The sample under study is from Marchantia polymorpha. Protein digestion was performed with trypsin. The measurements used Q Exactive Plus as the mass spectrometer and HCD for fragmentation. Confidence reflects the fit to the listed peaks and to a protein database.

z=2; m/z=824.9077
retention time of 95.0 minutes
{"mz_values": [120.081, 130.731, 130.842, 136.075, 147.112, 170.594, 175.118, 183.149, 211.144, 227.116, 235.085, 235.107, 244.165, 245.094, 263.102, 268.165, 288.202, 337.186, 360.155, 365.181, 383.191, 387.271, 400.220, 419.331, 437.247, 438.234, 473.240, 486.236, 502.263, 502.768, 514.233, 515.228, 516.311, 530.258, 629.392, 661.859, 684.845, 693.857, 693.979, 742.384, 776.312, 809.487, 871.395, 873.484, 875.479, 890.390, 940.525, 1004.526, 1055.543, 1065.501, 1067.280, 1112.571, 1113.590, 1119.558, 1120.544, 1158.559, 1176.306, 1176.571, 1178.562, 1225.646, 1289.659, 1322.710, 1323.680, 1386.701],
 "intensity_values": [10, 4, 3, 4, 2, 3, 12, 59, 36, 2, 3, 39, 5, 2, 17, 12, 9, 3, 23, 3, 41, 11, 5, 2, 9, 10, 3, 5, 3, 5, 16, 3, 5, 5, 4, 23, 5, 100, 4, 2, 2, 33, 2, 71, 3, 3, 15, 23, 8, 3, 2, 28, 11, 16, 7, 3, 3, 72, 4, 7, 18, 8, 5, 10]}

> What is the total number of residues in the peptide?
It contains 14 residues.

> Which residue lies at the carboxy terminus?
R = arginine.

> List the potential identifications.
1. DFPLGDMPM(ox)LEVLR 0.99

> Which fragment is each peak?
175.118  y1
288.202  y2
387.271  y3
516.311  y4
629.392  y5
873.484  y7
437.247  y7²⁺
1004.526  y8
502.768  y8²⁺
1119.558  y9
1176.571  y10
1289.659  y11
1386.701  y12
693.857  y12²⁺
263.102  b2
360.155  b3
473.240  b4
530.258  b5
809.487  y7-CH4SO
940.525  y8-CH4SO
1112.571  y10-CH4SO
1158.559  y10-H2O
1322.710  y12-CH4SO
661.859  y12-CH4SO²⁺
684.845  y12-H2O²⁺
245.094  b2-H2O
235.107  a2
502.263  a5
183.149  int PL-CO
211.144  int PL
268.165  int PLG
383.191  int PLGD
514.233  int PLGDM
120.081  immonium F